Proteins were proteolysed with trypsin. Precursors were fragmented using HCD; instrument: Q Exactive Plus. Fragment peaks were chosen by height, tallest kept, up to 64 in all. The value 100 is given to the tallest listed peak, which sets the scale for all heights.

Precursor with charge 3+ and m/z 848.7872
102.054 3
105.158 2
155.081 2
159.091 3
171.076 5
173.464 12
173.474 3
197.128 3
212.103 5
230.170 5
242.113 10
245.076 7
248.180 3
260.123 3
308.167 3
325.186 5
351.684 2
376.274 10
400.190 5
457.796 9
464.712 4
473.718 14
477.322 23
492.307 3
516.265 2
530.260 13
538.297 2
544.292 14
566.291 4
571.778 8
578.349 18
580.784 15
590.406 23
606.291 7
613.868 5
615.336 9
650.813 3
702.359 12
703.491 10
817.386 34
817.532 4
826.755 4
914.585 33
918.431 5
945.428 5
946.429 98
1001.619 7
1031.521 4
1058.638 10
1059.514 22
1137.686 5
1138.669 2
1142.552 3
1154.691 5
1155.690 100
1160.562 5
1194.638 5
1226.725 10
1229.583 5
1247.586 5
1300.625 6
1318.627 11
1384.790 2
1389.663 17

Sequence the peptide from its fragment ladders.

Given a precursor m/z of 848.7872 and a charge of 3+, the neutral mass equals 2543.340 Da.

y series | from C-terminus | start H2O + H+ (19.018):
y1 376.274: +357.256 = K(+229.16)
y2 477.322: +101.048 = T
y3 590.406: +113.084 = L/I
y4 703.491: +113.085 = L/I
y5 817.532: +114.041 = N
y6 914.585: +97.053 = P
y7 1001.619: +87.034 = S
y8 1058.638: +57.019 = G
y9 1155.690: +97.052 = P
y10 1226.725: +71.035 = A
y12 1384.790: +158.065 = a gap, perhaps A + S, or G + T
From the last y ion to the intact peptide (MH+): 1159.56 = an unassigned stretch

b ions in order from the N-terminus, measured from a proton (1.007):
b? 544.292: +543.285 = a gap, perhaps Q + W, after taking off the terminal +229.16
b? 702.359: +158.067 = a gap, perhaps A + S, or G + T
b? 817.386: +115.027 = D
b? 946.429: +129.043 = E
b? 1059.514: +113.085 = L/I
b? 1160.562: +101.048 = T
b? 1247.586: +87.024 = S
b? 1318.627: +71.041 = A
b? 1389.663: +71.036 = A

Result: [543.285][158.067]DELTSAAPGSPNLLTK[+229.1629], incomplete where a mass is shown. Read L as L or I.

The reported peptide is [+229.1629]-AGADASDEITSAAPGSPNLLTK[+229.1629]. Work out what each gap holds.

- [+229.1629]-AGAD: calculated 543.286, observed 543.285
- AS: calculated 158.069, observed 158.067
Peptide mass: 2543.348 Da (calculated).

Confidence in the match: secure
Annotated peaks: 102.054 -> Imm-E; 155.081 -> int. PG; 212.103 -> int. PN; 230.170 -> whole tag; 242.113 -> int. PGS; 245.076 -> int. DE; 260.123 -> int. TSA; 325.186 -> int. PNL; 376.274 -> y1; 457.796 -> y6++; 477.322 -> y2; 492.307 -> y7-H2O++; 544.292 -> b4; 566.291 -> int. PGSPNL; 578.349 -> y9++; 590.406 -> y3; 613.868 -> y10++; 702.359 -> b6; 703.491 -> y4; 817.386 -> b7; 817.532 -> y5; 914.585 -> y6; 918.431 -> a8; 946.429 -> b8; 1001.619 -> y7; 1031.521 -> a9; 1058.638 -> y8; 1059.514 -> b9; 1137.686 -> y9-H2O; 1138.669 -> y9-NH3; 1142.552 -> b10-H2O; 1155.690 -> y9; 1160.562 -> b10; 1226.725 -> y10; 1229.583 -> b11-H2O; 1247.586 -> b11; 1300.625 -> b12-H2O; 1318.627 -> b12; 1384.790 -> y12; 1389.663 -> b13